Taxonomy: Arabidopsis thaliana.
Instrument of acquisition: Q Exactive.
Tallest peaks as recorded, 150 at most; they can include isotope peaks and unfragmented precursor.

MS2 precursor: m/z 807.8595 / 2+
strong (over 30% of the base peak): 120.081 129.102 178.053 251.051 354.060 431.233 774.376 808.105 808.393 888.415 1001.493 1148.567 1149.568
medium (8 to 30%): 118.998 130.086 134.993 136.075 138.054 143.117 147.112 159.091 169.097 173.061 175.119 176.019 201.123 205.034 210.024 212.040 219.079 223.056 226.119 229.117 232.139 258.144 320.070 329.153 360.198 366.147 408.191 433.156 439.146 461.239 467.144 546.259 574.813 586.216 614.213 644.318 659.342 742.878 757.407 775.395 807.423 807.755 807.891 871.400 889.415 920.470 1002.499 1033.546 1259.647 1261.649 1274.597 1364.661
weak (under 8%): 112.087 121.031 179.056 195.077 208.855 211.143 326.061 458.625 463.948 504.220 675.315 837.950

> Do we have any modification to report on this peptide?
Yes, the peptide has oxidation on M1.

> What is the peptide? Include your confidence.
M[Oxidation]CCLFINDLDAGAGR (confidence 99%)

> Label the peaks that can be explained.
- immonium R-NH3, 112.087
- immonium F, 120.081
- y1+, 175.119
- int(DL-CO), 201.123
- a2+, 223.056
- int(DL), 229.117
- y2+, 232.139
- b2+, 251.051
- a3+, 326.061
- b3+, 354.060
- y4+, 360.198
- y5+, 431.233
- a4+, 439.146
- b4+, 467.144
- y6+, 546.259
- a5+, 586.216
- b5+, 614.213
- y7+, 659.342
- y8+, 774.376
- y9+, 888.415
- y9+ M+1, 889.415
- y10+, 1001.493
- y10+ M+1, 1002.499
- y11+, 1148.567
- y11+ M+1, 1149.568
- y12+, 1261.649
- y13+, 1364.661

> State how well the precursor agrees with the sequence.
The calculated m/z is 807.8573, so the error is +2.7 ppm.

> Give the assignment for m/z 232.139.
m/z 232.139 represents y2+, namely the last 2 residues (GR), charge 1+.